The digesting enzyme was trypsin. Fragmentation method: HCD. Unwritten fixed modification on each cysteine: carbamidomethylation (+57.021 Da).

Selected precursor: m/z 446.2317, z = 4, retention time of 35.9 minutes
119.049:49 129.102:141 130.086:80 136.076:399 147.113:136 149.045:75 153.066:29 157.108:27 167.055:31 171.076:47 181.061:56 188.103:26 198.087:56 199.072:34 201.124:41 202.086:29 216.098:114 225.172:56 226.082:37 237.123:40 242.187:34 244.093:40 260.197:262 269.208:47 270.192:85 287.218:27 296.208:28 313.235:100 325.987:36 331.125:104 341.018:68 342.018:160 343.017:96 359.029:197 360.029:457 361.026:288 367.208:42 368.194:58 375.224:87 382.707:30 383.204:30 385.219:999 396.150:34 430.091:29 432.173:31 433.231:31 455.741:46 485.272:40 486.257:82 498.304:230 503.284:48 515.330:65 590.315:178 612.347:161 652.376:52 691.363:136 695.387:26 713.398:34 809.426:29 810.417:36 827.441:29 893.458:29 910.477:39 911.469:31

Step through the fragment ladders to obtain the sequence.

The 4+ precursor at m/z 446.2317 corresponds to a neutral mass of 1780.898 Da.

We read the y series from the C-terminus, starting from water plus a proton (19.018):
y1 147.113: +128.095 = K
y2 260.197: +113.084 = L/I
y3 375.224: +115.027 = D
y4 503.284: +128.060 = Q
y5 590.315: +87.031 = S
y6 691.363: +101.048 = T
Going from the last y ion to the whole peptide (MH+): 1090.54 = unidentified residues

b ladder (N-terminus first), start = proton (1.007):
b2 270.192: +269.185 = a gap that may be L/I + R (this step gives no order)
b3 385.219: +115.027 = D
b4 498.304: +113.085 = L/I
b5 612.347: +114.043 = N
b6 713.398: +101.051 = T
b7 827.441: +114.043 = N

Given the precursor mass, the b ion at 827.441 and the y ion at 691.363 break bonds that are 264.11 apart: a gap that may be T + Y (this step gives no order)

That gives (269.185 Da)DLNTN(264.11 Da)TSQDLK; these steps do not settle the rest. L is written for L/I.

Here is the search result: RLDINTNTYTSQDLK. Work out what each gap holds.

RL weighs 269.185, for the gap of 269.185.
TY weighs 264.111, for the gap of 264.11.
Peptide mass: 1780.896 Da (calculated).

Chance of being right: 99%
Identified fragments:
mz,ion
129.10,y1-H2O
130.09,y1-NH3
136.08,imm(Y)
147.11,y1
188.10,internal NT-CO
198.09,internal NT-H2O
216.10,internal NT
242.19,y2-H2O
244.09,internal QD
260.20,y2
270.19,b2
331.13,internal SQD
367.21,b3-H2O
368.19,b3-NH3
375.22,y3
385.22,b3
432.17,internal TSQD
455.74,b8-H2O++
485.27,y4-H2O
486.26,y4-NH3
498.30,b4
503.28,y4
590.32,y5
612.35,b5
691.36,y6
695.39,b6-H2O
713.40,b6
809.43,b7-H2O
810.42,b7-NH3
827.44,b7
910.48,b8-H2O